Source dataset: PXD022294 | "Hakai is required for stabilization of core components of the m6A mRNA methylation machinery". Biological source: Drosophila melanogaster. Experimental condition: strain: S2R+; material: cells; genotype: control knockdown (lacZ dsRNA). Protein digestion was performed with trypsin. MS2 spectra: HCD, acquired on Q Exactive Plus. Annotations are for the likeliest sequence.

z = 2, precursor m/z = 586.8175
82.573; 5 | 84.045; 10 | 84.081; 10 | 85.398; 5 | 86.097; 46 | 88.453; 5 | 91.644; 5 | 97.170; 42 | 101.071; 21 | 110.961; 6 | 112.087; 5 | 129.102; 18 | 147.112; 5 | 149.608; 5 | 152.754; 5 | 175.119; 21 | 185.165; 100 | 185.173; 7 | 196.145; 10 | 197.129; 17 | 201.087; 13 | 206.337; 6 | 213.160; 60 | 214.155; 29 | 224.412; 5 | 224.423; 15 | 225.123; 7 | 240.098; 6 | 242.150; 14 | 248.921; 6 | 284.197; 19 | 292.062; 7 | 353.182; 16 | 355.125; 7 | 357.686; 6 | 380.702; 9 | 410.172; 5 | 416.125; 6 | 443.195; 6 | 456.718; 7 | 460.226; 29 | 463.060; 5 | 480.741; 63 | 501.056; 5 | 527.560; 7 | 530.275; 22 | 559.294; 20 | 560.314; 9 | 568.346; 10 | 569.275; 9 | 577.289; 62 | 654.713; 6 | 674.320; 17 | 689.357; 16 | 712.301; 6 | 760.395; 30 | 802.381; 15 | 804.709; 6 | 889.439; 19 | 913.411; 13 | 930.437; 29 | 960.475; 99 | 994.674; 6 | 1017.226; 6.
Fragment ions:
| m/z | ion |
|---|---|
| 175.119 | y1 +R |
| 560.314 | y4 +EQK |
| 689.357 | y5 +E |
| 760.395 | y6 +A |
| 380.702 | y6²⁺ |
| 889.439 | y7 +E |
| 960.475 | y8 +A |
| 480.741 | y8²⁺ |
| 530.275 | y9²⁺ +V |
| 213.160 | b2 +LV |
| 284.197 | b3 +A |
| 185.165 | a2 |
| 201.087 | int. AE |
| 84.045 | immonium E-H2O |
| 84.081 | immonium K-NH3 |
| 86.097 | immonium L/I |
| 101.071 | immonium Q |
| 112.087 | immonium R-NH3 |
Candidates: {"LVAEAEEQKR": 0.99}
Modified residues: none; Theoretical neutral mass: 1171.6197 Da; Precursor mass error: +0.6 ppm; Intensity explained: 52%; Bond coverage: 7 of 9; Observed mass: 1171.620 Da; Stretches of unproven order: E7-K9
Likely co-fragmented peptide: QIQQDVGNNR, charge 2, m/z 586.29; its peaks: b2 242.150, y4 460.226, y5 559.294, y6 674.320, y7 802.381, y8 930.437